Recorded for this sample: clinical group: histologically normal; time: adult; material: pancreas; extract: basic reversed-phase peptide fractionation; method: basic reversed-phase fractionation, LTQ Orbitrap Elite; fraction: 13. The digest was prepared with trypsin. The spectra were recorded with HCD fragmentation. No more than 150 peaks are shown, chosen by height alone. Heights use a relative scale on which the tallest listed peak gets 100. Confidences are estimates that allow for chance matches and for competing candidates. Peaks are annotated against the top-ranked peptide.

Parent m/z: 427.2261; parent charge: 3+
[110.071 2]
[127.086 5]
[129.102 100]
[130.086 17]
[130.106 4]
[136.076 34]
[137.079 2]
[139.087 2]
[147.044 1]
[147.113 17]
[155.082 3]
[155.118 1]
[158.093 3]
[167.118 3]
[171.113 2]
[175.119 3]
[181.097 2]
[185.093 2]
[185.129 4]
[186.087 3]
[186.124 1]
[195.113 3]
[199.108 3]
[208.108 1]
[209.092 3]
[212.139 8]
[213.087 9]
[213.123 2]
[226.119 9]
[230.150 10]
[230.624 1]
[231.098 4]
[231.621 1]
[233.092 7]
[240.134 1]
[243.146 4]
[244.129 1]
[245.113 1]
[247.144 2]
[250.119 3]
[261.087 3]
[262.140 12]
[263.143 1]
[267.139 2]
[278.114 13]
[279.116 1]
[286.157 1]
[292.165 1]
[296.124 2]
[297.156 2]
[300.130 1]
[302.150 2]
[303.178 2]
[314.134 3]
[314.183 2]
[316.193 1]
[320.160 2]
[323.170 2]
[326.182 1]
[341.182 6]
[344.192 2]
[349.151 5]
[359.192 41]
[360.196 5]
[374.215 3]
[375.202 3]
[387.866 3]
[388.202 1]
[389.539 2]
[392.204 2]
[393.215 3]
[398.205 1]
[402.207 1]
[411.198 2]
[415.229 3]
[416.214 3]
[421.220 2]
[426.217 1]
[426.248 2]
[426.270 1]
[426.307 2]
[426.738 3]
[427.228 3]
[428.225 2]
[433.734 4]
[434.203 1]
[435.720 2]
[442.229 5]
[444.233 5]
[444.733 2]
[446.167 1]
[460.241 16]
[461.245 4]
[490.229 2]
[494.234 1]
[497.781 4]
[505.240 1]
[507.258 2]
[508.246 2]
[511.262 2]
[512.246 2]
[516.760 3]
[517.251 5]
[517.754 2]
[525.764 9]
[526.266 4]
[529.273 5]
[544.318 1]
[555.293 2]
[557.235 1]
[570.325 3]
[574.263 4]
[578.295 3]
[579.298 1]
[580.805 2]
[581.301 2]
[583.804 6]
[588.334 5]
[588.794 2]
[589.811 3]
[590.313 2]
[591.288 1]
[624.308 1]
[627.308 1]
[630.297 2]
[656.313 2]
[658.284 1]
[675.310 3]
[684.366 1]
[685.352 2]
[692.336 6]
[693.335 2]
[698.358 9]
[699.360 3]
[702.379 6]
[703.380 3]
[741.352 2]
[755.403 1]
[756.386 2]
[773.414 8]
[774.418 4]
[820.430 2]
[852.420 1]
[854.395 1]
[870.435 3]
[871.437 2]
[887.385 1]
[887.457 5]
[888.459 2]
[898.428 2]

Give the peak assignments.
147.113: y1
262.140: y2
359.192: y3
460.241: y4
230.624: y4 2+
588.334: y5
702.379: y6
773.414: y7
887.457: y8
444.233: y8 2+
525.764: y9 2+
589.811: y10 2+
230.150: b2
393.215: b3
507.258: b4
578.295: b5
692.336: b6
820.430: b7
129.102: y1-H2O
130.086: y1-NH3
244.129: y2-H2O
245.113: y2-NH3
341.182: y3-H2O
442.229: y4-H2O
570.325: y5-H2O
286.157: y5-NH3 2+
684.366: y6-H2O
685.352: y6-NH3
755.403: y7-H2O
756.386: y7-NH3
870.435: y8-NH3
435.720: y8-NH3 2+
516.760: y9-H2O 2+
517.251: y9-NH3 2+
580.805: y10-H2O 2+
581.301: y10-NH3 2+
212.139: b2-H2O
213.123: b2-NH3
375.202: b3-H2O
490.229: b4-NH3
675.310: b6-NH3
402.207: b7-NH3 2+
421.220: precursor-H2O 3+
427.228: precursor 3+
158.093: NA-CO internal
171.113: TP-CO internal
181.097: TP-H2O internal
185.093: PD-CO internal
186.087: NA internal
199.108: TP internal
213.087: PD internal
243.146: NK internal
250.119: YN-CO internal
278.114: YN internal
292.165: KY internal
296.124: TPD-H2O internal
300.130: NAN internal
314.134: TPD internal
314.183: ANK internal
326.182: NKT-H2O internal
344.192: NKT internal
349.151: YNA internal
415.229: ANKT internal
428.225: NANK internal
136.076: imm. Y
130.106: y1-H2O 13C
137.079: imm. Y 13C
263.143: y2 13C
279.116: YN internal 13C
360.196: y3 13C
444.733: y8 2+ 13C
461.245: y4 13C
517.754: y9-NH3 2+ 13C
526.266: y9 2+ 13C
579.298: b5 13C
590.313: y10 2+ 13C
693.335: b6 13C
703.380: y6 13C
774.418: y7 13C
871.437: y8-NH3 13C
888.459: y8 13C

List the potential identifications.
TKYNANKTPDK
ID confidence: secure

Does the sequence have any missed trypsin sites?
Yes: after K2 and K7 (2 in all).

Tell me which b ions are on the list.
b2, b3, b4, b5, b6 and b7.

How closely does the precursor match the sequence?
That is an error of -0.3 ppm, since the calculated m/z is 427.2262.